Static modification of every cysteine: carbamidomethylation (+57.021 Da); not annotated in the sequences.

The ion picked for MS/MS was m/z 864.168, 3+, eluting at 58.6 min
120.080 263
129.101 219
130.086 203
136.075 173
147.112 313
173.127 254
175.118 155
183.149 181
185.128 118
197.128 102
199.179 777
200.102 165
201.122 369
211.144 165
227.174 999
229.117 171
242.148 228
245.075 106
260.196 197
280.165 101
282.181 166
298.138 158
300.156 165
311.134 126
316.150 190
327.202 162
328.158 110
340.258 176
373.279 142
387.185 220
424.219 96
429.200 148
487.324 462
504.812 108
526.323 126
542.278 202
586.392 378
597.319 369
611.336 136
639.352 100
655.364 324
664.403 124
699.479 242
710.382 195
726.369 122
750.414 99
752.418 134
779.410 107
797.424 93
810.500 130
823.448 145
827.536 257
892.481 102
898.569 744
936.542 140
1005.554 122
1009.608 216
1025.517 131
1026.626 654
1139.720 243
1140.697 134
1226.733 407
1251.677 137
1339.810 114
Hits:
#1 LIIADEPIASLDISIQAQIVNLLK, 0.99
Mods: none | Monoisotopic mass: 2589.4993 Da | Share of listed intensity explained: 79% | Bond coverage: 18 of 23 | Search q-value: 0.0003 | Observed mass: 2589.482 Da
Peak assignments: 147.11 y(1) | 260.20 y(2) | 373.28 y(3) | 487.32 y(4) | 586.39 y(5) | 699.48 y(6) | 827.54 y(7) | 898.57 y(8) | 1026.63 y(9) | 1139.72 y(10) | 1226.73 y(11) | 1339.81 y(12) | 227.17 b(2) | 340.26 b(3) | 526.32 b(5) | 655.36 b(6) | 752.42 b(7) | 936.54 b(9) | 1251.68 b(12) | 129.10 y(1)-H2O | 130.09 y(1)-NH3 | 810.50 y(7)-NH3 | 1009.61 y(9)-NH3 | 1005.55 b(10)-H2O | 199.18 a(2) | 173.13 int. SL-CO | 183.15 int. PI-CO | 185.13 int. IA | 200.10 int. QA | 201.12 int. SL | 211.14 int. PI | 229.12 int. LD | 242.15 int. IQ | 245.08 int. DE | 282.18 int. PIA | 298.14 int. SLD-H2O | 300.16 int. IAD | 316.15 int. SLD | 327.20 int. IVN | 328.16 int. QAQ | 387.19 int. ASLD | 597.32 int. PIASLD

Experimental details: The digest was prepared with trypsin. Fragmentation by HCD; spectra measured on Orbitrap Exploris 480.